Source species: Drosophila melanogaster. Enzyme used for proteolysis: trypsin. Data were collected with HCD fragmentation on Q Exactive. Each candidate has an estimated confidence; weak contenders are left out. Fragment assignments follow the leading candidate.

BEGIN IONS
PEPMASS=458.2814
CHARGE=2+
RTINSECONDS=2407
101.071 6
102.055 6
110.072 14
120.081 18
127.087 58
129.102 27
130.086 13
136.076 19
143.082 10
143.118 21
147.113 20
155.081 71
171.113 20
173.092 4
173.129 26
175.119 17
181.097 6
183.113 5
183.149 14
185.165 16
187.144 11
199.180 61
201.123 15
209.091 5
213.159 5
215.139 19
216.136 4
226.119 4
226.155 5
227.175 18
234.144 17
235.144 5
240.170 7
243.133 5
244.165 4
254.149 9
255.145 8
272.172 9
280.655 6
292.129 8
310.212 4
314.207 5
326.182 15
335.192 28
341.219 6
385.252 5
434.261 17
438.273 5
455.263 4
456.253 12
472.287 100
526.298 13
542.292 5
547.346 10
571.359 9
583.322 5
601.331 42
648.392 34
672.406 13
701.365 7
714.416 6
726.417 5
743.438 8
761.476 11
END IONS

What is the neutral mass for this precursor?
914.548 Da, where the mass equals 2 times (m/z − 1.00728).

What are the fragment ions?
147.113  y1
234.144  y2
335.192  y3
434.261  y4
547.346  y5
648.392  y6
761.476  y7
155.081  b2
129.102  y1-H2O
130.086  y1-NH3
216.136  y2-H2O
127.087  a2
240.170  a3
314.207  TIV internal

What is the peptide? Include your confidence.
GPITIVTSK
Estimated confidence: 99%
Lower-ranked matches: none

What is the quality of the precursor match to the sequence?
We calculate m/z 458.2791, so the error is +5.0 ppm.